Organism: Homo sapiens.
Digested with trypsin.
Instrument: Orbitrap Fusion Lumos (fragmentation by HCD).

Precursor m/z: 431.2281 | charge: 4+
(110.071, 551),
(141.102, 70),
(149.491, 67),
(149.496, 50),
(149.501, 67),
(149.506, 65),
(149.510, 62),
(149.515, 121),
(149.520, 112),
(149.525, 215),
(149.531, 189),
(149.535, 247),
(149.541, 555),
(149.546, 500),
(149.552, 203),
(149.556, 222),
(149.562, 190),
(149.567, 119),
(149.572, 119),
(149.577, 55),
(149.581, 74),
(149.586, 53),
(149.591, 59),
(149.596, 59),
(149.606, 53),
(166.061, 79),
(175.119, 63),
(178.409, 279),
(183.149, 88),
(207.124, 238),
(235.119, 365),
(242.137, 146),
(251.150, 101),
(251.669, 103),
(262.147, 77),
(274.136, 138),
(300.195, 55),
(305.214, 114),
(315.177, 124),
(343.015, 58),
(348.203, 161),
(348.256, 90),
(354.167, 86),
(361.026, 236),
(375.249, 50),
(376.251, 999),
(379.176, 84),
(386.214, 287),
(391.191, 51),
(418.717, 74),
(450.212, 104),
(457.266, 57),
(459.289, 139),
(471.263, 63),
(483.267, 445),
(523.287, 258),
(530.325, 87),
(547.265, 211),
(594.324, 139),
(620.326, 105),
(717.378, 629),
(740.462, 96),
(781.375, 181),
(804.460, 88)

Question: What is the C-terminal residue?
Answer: Arginine, written R.

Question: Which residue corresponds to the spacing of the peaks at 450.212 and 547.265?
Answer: Subtraction gives 97.053, which matches the residue mass of proline (P) (97.053).

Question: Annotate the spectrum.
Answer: 110.071 immonium H; 175.119 y1; 242.137 y5-CH4SO++; 274.136 y5++; 305.214 whole tag; 315.177 y3-CH4SO; 348.203 int PLH; 348.256 a1; 376.251 b1; 379.176 y3; 386.214 y4-CH4SO; 391.191 y7++; 450.212 y4; 459.289 b2-CH4SO; 471.263 b6++; 483.267 y5-CH4SO; 523.287 b2; 530.325 b3-CH4SO; 547.265 y5; 594.324 b3; 620.326 y6-CH4SO; 717.378 y7-CH4SO; 740.462 b5-CH4SO; 781.375 y7; 804.460 b5

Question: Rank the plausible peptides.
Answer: (tmtpro)-AM(ox)APLHPHPAGM(ox)R, very strong

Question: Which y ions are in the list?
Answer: y1, y3, y4, y5 and y7.

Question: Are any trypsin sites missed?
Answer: No missed sites.

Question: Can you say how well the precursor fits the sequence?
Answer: Expected m/z 431.2279; deviation +0.4 ppm.

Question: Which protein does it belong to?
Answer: Polymerase delta-interacting protein 3 (POLDIP3, Q9BY77), residues 156 to 168.